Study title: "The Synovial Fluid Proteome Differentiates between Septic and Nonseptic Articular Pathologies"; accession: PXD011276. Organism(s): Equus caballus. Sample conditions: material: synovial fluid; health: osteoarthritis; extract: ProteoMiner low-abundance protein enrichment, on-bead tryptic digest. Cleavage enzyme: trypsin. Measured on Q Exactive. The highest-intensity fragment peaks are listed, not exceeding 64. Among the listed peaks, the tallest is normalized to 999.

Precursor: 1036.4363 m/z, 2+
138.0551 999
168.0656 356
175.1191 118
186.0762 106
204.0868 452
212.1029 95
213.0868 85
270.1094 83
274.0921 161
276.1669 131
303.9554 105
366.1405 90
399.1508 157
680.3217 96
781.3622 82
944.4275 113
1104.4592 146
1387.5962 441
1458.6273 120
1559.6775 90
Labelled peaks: 175.12 = y1, 276.17 = y2, 680.32 = y6, 781.36 = y7, 944.43 = y8, 1104.46 = y9, 1387.60 = y11, 1458.63 = y12, 1559.68 = y13, 212.10 = b2, 366.14 = b4-H2O, 270.11 = PDG internal, 399.15 = PDGE internal
Rank 1: NPDGETAPWC(cam)YTTSSETR, probability 99%
Mods: carbamidomethylation on C10; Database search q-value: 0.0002; Taxon: Equus caballus; Precursor neutral mass: 2070.858 Da; Order not shown by the fragments: N1-P2, D3-E5, P8-W9, T13-E16